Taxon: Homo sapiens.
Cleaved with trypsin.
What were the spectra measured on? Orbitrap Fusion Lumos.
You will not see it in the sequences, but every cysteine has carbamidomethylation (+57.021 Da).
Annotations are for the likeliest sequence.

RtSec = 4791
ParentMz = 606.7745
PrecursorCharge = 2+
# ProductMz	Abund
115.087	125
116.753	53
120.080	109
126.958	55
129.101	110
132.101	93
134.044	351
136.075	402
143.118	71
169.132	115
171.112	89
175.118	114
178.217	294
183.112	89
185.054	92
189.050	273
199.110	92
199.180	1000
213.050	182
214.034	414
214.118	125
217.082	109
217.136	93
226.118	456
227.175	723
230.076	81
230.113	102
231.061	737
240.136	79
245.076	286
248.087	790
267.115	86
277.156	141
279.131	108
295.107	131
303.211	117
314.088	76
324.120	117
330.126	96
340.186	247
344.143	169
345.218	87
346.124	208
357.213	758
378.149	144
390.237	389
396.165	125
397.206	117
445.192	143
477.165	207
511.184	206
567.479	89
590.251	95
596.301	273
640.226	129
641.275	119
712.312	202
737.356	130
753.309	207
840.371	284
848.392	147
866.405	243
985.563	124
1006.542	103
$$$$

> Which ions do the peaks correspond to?
134.044 is y1 +D, 248.087 is y2 +N, 227.175 is b2 +IL, 390.237 is b3 +Y, 737.356 is b6 +MTD, 230.076 is y2-H2O, 231.061 is y2-NH3, 330.126 is y3-NH3, 848.392 is b7-H2O, 199.180 is a2, 344.143 is internal-DEV, 346.124 is internal-TDE, 445.192 is internal-TDEV, 477.165 is internal-MTDE, 511.184 is internal-YMTD, 136.075 is immonium Y

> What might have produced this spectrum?
ILYMTDEVND (confident)

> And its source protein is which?
Cytochrome c oxidase subunit 2 (MT-CO2, P00403), residues 83 to 92.

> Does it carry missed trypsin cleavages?
Zero missed sites.

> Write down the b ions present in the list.
b2, b3 and b6.